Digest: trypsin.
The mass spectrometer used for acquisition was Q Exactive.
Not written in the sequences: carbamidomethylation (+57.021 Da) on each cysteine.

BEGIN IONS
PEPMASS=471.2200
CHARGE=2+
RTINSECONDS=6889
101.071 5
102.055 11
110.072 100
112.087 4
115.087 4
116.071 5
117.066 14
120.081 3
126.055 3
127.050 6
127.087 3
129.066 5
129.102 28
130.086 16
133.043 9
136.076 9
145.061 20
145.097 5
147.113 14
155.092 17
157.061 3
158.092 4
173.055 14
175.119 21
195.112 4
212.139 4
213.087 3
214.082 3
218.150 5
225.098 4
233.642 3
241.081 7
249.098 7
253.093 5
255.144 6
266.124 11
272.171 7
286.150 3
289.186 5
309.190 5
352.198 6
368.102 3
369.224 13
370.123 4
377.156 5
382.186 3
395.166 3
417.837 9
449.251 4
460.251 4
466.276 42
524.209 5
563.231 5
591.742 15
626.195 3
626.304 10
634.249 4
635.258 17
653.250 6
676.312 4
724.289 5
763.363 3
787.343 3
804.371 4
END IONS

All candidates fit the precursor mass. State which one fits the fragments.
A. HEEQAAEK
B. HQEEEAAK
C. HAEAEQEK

Answer: B, HQEEEAAK. Matched ions (b and y): 3 for A, 10 for B and 2 for C.

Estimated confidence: firm, 99%
Matched peaks: 147.113 (y1) | 218.150 (y2) | 289.186 (y3) | 676.312 (y6) | 804.371 (y7) | 266.124 (b2) | 395.166 (b3) | 524.209 (b4) | 653.250 (b5) | 724.289 (b6) | 129.102 (y1-H2O) | 130.086 (y1-NH3) | 787.343 (y7-NH3) | 249.098 (b2-NH3) | 377.156 (b3-H2O) | 101.071 (Imm-Q) | 102.055 (Imm-E) | 110.072 (Imm-H)
Further peaks fit a co-eluting peptide: GSSGSCDHCPPPR (3+), giving 145.061 (b2) | 175.119 (y1) | 272.171 (y2) | 369.224 (y3) | 466.276 (y4) | 626.304 (y5) | 763.363 (y6)